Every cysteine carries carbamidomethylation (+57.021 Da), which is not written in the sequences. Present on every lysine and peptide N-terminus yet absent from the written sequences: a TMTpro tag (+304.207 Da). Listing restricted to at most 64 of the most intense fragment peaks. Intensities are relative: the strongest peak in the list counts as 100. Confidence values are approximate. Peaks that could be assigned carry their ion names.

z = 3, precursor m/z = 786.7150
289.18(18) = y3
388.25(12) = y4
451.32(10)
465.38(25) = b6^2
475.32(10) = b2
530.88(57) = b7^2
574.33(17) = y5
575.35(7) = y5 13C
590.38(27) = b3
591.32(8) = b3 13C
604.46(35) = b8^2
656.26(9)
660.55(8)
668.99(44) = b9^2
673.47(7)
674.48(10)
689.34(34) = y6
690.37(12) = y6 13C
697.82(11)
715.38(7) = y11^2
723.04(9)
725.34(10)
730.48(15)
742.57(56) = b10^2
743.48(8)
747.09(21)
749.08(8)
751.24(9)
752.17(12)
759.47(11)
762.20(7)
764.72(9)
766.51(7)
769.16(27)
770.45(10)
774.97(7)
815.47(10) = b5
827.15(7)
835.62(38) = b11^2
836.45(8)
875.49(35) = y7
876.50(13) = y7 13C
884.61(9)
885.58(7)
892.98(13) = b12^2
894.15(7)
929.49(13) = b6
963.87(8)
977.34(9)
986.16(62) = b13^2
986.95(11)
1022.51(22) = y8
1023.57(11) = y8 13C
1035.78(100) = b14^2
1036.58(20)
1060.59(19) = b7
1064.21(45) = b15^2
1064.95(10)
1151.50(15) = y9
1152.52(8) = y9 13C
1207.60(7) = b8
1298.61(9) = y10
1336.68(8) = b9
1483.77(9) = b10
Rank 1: GIDPQNMFEFWDWVGGR
Match probability: 99%
Modified residues: only the fixed ones | Elemental formula: C103[13C]7H153N25[15N]2O29S | Mass error: +0.3 ppm | Cleavages seen: 13 of 16 | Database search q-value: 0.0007 | Species: Homo sapiens | Order taken from the database: G1-I2, P4-Q5, G16-R17

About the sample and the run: Sampled organism(s): Homo sapiens. Proteolysis was carried out with trypsin. The peptide ions were fragmented by CID; the mass spectrometer was Orbitrap Eclipse. Fragment m/z values are accurate only to about 0.5.